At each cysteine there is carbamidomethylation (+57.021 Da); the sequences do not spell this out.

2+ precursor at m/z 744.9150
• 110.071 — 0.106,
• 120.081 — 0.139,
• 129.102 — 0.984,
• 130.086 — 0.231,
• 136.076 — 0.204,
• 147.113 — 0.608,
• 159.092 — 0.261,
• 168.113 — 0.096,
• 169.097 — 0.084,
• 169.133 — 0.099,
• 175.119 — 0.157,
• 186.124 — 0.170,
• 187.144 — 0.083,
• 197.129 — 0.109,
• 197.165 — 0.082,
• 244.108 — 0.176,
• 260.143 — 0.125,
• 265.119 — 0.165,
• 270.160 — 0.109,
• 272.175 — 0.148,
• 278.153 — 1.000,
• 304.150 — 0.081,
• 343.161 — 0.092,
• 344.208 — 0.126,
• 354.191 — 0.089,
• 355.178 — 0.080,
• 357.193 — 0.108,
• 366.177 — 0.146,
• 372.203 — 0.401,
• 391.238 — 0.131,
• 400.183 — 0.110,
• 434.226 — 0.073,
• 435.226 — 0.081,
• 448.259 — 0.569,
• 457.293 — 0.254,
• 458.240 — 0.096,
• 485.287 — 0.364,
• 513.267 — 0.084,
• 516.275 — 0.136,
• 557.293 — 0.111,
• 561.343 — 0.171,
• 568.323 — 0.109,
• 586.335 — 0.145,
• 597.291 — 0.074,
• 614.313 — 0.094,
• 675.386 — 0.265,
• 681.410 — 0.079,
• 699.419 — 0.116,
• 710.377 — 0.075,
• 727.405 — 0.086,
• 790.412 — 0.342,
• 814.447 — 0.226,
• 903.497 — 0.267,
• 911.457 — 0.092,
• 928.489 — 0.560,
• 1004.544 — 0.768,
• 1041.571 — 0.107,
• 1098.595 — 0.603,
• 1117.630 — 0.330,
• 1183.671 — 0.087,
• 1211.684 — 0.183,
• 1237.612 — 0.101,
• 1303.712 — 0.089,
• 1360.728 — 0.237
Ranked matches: {"KGWLTIN(+0.98)NIGIMK": "firm, 98%"}
Modified residues: deamidation on N7
Mass error: -1.1 ppm
Share of listed intensity explained: 80%
Bonds covered: 12 of 12
Source protein: Dynamin-1 (DNM1, Q05193)
Protein's organism: Homo sapiens
Measured neutral mass: 1487.815 Da
Ions assigned: [(129.102, "y1-H2O"), (130.086, "y1-NH3"), (147.113, "y1"), (159.092, "imm W"), (168.113, "b2-H2O"), (169.097, "b2-NH3"), (186.124, "b2"), (244.108, "int GW"), (260.143, "y2-H2O"), (278.153, "y2"), (343.161, "int IN(+0.98)N"), (344.208, "a3"), (354.191, "b3-H2O"), (355.178, "b3-NH3"), (357.193, "int GWL"), (372.203, "b3"), (391.238, "y3"), (400.183, "int N(+0.98)NIG"), (448.259, "y4"), (457.293, "a4"), (458.240, "int GWLT"), (485.287, "b4"), (561.343, "y5"), (568.323, "b5-H2O"), (586.335, "b5"), (675.386, "y6"), (681.410, "b6-H2O"), (699.419, "b6"), (790.412, "y7"), (814.447, "b7"), (903.497, "y8"), (911.457, "b8-NH3"), (928.489, "b8"), (1004.544, "y9"), (1041.571, "b9"), (1098.595, "b10"), (1117.630, "y10"), (1211.684, "b11"), (1303.712, "y11"), (1360.728, "y12")]

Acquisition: organism=Homo sapiens. Experimental condition: clinical group: histologically normal; time: adult; material: frontal cortex; extract: basic reversed-phase peptide fractionation; method: basic reversed-phase fractionation, LTQ Orbitrap Elite; fraction: 01. Digestion enzyme: trypsin. Fragmentation used: HCD.